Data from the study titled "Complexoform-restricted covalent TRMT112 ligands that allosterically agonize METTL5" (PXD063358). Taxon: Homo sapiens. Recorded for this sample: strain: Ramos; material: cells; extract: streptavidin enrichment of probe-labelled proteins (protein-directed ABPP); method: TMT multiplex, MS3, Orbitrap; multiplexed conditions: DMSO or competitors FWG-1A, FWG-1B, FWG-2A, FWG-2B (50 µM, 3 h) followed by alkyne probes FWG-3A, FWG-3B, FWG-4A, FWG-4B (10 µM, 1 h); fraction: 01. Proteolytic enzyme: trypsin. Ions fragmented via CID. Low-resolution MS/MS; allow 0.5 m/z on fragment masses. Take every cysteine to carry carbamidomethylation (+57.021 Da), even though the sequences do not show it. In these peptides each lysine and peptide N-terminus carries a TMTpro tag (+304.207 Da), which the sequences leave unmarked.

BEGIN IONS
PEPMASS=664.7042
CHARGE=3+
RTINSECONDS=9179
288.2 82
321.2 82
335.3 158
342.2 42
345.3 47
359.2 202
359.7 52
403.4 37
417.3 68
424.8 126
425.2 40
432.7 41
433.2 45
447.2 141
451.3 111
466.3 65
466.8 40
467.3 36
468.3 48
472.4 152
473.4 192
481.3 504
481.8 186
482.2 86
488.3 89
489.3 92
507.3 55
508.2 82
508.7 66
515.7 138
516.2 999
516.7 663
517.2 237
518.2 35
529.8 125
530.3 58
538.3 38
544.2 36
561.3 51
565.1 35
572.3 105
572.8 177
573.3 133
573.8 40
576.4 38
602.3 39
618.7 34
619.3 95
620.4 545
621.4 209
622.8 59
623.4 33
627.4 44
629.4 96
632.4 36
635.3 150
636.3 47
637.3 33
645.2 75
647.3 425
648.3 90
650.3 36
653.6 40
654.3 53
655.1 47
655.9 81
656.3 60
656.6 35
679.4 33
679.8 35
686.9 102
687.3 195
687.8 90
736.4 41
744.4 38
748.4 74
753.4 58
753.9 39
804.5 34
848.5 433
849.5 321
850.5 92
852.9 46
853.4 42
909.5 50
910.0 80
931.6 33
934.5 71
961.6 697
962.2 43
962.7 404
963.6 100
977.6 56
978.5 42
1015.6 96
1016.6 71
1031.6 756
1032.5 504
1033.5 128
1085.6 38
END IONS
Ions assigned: 288.2 -> y2, 417.3 -> y3, 481.3 -> b6++, 488.3 -> y4, 489.3 -> b2-H2O, 507.3 -> b2, 516.2 -> y8++, 529.8 -> b7++, 572.8 -> y9++, 620.4 -> b3, 621.4 -> b3 13C, 629.4 -> y10-H2O++, 635.3 -> y5, 636.3 -> y5 13C, 687.3 -> y11++, 748.4 -> y6, 848.5 -> b5, 934.5 -> y7, 961.6 -> b6, 1031.6 -> y8, 1032.5 -> y8 13C
First choice: TTLPMLPWLM[Oxidation]AEIR
Reliability: 99%
Other possibilities: nothing close
Formula: C85[13C]7H151N19[15N]2O23S2 | Monoisotopic mass: 1991.0909 Da | Precursor error: -0.0 ppm | Share of listed intensity explained: 46% | Backbone bonds with an ion: 10 of 13 | Protein match: TBC1 domain family member 4 (TBC1D4, O60343) | Position in protein: 50-63 | Species: Homo sapiens | Precursor neutral mass: 1991.091 Da